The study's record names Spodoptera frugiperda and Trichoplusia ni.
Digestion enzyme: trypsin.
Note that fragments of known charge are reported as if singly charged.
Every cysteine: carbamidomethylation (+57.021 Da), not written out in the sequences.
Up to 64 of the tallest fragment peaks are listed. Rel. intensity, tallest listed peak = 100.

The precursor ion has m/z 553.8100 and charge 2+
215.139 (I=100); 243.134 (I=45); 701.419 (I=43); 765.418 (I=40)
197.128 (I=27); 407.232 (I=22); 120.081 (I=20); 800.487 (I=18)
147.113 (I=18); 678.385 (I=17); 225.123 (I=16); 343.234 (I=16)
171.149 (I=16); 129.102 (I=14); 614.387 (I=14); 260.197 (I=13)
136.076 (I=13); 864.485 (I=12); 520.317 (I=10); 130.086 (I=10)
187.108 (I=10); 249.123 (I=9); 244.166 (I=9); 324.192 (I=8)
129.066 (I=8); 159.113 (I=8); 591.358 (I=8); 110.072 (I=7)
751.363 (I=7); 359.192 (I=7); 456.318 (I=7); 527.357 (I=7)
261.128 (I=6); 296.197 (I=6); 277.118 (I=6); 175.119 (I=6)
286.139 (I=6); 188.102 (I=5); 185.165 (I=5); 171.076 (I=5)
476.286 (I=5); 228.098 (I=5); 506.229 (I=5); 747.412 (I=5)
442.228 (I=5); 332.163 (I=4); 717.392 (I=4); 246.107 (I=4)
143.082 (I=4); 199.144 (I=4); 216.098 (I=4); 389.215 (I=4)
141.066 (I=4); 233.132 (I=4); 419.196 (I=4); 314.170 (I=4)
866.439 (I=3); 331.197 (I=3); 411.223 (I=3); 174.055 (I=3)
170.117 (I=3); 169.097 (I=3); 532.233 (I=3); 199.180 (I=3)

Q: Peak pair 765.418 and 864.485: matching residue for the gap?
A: The gap comes to 99.067. The residue that fits is valine (V), residue mass 99.068.

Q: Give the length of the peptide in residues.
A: 10 residues in total.

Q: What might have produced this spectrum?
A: ELVSSAIM(ox)LK
ID confidence: firm
Other contenders: -

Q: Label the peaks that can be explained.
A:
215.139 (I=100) a(2); 243.134 (I=45) b(2); 701.419 (I=43) y(7)-CH4SO; 765.418 (I=40) y(7)
197.128 (I=27) ?; 407.232 (I=22) y(3); 120.081 (I=20) ?; 800.487 (I=18) y(8)-CH4SO
147.113 (I=18) y(1); 678.385 (I=17) y(6); 225.123 (I=16) b(2)-H2O; 343.234 (I=16) y(3)-CH4SO
171.149 (I=16) ?; 129.102 (I=14) y(1)-H2O; 614.387 (I=14) y(6)-CH4SO; 260.197 (I=13) y(2)
136.076 (I=13) ?; 864.485 (I=12) y(8); 520.317 (I=10) y(4); 130.086 (I=10) y(1)-NH3
187.108 (I=10) int VS; 249.123 (I=9) ?; 244.166 (I=9) ?; 324.192 (I=8) b(3)-H2O
129.066 (I=8) ?; 159.113 (I=8) int VS-CO; 591.358 (I=8) y(5); 110.072 (I=7) ?
751.363 (I=7) ?; 359.192 (I=7) int SSAI; 456.318 (I=7) y(4)-CH4SO; 527.357 (I=7) y(5)-CH4SO
261.128 (I=6) int IM(ox); 296.197 (I=6) ?; 277.118 (I=6) ?; 175.119 (I=6) ?
286.139 (I=6) ?; 188.102 (I=5) ?; 185.165 (I=5) ?; 171.076 (I=5) ?
476.286 (I=5) ?; 228.098 (I=5) int SSA-H2O; 506.229 (I=5) ?; 747.412 (I=5) y(7)-H2O
442.228 (I=5) ?; 332.163 (I=4) int AIM(ox); 717.392 (I=4) ?; 246.107 (I=4) int SSA
143.082 (I=4) ?; 199.144 (I=4) ?; 216.098 (I=4) ?; 389.215 (I=4) ?
141.066 (I=4) ?; 233.132 (I=4) int IM(ox)-CO; 419.196 (I=4) int SAIM(ox); 314.170 (I=4) ?
866.439 (I=3) ?; 331.197 (I=3) ?; 411.223 (I=3) b(4)-H2O; 174.055 (I=3) ?
170.117 (I=3) ?; 169.097 (I=3) int VS-H2O; 532.233 (I=3) ?; 199.180 (I=3) ?

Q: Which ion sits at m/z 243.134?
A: The peak at m/z 243.134 is b(2): the first 2 residues (EL), charge 1+.

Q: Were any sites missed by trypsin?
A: There are none.

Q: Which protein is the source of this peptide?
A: S-methyl-5'-thioadenosine phosphorylase (LOC118269290, A0A9R0DW69, Spodoptera frugiperda), residues 464 to 473.

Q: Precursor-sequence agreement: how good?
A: The error is +0.1 ppm, given a calculated m/z of 553.8099.